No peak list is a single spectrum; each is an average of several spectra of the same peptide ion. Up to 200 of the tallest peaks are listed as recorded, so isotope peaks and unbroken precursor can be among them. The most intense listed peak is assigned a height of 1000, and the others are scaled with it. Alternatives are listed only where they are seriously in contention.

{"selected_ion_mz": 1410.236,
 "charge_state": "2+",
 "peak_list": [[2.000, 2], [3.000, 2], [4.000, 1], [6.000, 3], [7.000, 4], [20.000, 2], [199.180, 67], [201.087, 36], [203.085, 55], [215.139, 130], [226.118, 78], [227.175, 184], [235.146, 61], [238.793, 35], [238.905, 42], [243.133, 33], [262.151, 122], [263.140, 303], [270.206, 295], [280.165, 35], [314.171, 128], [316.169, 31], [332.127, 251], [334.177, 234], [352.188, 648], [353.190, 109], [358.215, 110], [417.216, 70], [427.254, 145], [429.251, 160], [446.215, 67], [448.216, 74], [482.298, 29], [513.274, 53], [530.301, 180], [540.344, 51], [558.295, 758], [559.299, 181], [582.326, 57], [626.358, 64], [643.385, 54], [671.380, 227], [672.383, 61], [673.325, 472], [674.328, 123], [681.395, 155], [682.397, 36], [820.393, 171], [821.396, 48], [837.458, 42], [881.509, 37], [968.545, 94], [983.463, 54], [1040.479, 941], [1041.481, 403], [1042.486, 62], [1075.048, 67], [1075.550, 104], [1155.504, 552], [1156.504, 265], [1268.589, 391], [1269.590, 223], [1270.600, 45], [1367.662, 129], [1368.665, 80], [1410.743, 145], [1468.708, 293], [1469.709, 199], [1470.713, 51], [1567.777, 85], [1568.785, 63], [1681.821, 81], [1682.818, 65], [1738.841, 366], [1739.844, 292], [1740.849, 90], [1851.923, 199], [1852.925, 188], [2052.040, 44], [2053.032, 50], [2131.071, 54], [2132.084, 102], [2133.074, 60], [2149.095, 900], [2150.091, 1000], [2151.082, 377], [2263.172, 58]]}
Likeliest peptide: IIMAEIPSLLGNVTVIN[+0.9840]GYFPQGESR
Posterior probability: 0.99
Elemental formula: C127H203N31O39S; Calculated mass: 2818.4575 Da; Bond coverage: 20 of 25; From protein: Exodeoxyribonuclease III (xthA, P09030); Residues: 91-116; Residues the ladder does not order: S8-L9, P21-Q22, G23-E24, S25-R26
Peak annotations:
  199.18 a2
  201.09 int AE
  203.09 int MA
  215.14 int EI-CO
  226.12 int PQ
  227.18 b2
  243.13 int EI
  262.15 y2
  314.17 int AEI
  316.17 int IMA
  332.13 int MAE
  358.22 b3
  429.25 b4
  448.22 y4
  530.30 a5
  558.30 b5
  559.30 b5 M+1
  582.33 int PSLLGN
  643.39 a6
  671.38 b6
  672.38 b6 M+1
  673.33 y6
  674.33 y6 M+1
  820.39 y7
  821.40 y7 M+1
  837.46 b8-H2O
  968.55 b9
  983.46 y8
  1040.48 y9
  1041.48 y9 M+1
  1042.49 y9 M+2
  1075.05 y20^2
  1075.55 y20^2 M+1
  1155.50 y10
  1156.50 y10 M+1
  1268.59 y11
  1269.59 y11 M+1
  1270.60 y11 M+2
  1367.66 y12
  1368.67 y12 M+1
  1468.71 y13
  1469.71 y13 M+1
  1470.71 y13 M+2
  1567.78 y14
  1568.79 y14 M+1
  1681.82 y15
  1682.82 y15 M+1
  1738.84 y16
  1739.84 y16 M+1
  1740.85 y16 M+2
  1851.92 y17
  1852.93 y17 M+1
  2052.04 y19
  2053.03 y19 M+1
  2131.07 y20-H2O
  2132.08 y20-H2O M+1
  2133.07 y20-H2O M+2
  2149.10 y20
  2150.09 y20 M+1
  2151.08 y20 M+2

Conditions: The sample was taken from Escherichia coli. Ions fragmented via HCD.